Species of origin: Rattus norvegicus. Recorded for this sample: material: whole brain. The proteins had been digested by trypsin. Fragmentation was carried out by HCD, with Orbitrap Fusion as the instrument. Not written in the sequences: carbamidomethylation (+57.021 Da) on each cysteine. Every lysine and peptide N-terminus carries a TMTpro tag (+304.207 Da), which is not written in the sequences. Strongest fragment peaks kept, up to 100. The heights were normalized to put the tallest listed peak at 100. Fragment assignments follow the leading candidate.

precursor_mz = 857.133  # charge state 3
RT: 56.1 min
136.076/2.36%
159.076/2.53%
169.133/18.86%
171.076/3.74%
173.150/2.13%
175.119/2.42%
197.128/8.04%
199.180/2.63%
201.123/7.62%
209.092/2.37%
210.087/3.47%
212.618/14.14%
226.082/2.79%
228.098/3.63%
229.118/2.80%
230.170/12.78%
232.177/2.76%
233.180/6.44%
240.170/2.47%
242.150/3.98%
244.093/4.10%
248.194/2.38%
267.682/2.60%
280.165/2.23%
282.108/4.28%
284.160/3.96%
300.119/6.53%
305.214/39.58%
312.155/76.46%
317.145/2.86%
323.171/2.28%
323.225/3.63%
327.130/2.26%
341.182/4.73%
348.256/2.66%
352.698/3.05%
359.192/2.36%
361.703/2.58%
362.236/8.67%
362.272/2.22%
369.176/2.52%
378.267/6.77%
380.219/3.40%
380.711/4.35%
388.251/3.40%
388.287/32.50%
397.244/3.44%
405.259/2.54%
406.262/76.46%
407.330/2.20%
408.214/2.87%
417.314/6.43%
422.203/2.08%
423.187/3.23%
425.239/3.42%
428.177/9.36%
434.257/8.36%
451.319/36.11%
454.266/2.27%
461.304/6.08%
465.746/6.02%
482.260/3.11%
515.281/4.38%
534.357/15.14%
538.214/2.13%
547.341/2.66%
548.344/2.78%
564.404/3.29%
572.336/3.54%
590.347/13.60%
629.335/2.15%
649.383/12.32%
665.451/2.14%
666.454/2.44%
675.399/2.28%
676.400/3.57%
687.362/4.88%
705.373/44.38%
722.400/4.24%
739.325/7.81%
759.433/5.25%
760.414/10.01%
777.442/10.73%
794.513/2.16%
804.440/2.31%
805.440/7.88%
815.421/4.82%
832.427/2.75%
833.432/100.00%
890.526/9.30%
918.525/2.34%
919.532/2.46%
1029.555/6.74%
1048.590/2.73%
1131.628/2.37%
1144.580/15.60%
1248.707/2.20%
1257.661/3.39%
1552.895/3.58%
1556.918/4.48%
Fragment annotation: 282.108 internal PSD-H2O; 300.119 internal PSD; 305.214 tag ion; 312.155 internal PVD; 359.192 internal IGTS; 378.267 a1; 406.262 b1; 425.239 internal PVDI; 428.177 internal PSDQ; 451.319 y1; 482.260 internal PVDIG; 534.357 y2-CH4SO; 572.336 b3-H2O; 590.347 b3; 649.383 y3-CH4SO; 687.362 b4-H2O; 705.373 b4; 777.442 y4-CH4SO; 805.440 a5; 815.421 b5-H2O; 833.432 b5; 890.526 y5-CH4SO; 1029.555 b7; 1144.580 b8; 1248.707 y9-CH4SO; 1257.661 b9
Possible identities:
1. TPSDQPVDIGTSLIQDM[+15.9949]K [0.90]
Mods: oxidation on M17; Formula: C98[13C]14H187N23[15N]4O38S; Bonds covered: 8 of 17; From protein: Leucine zipper like post translational regulator 1 (Lztr1, A0ABZ3NNP9); Protein positions: 636-653; Residues whose order the peaks leave open: P2-S3, P6-V7, G10-M17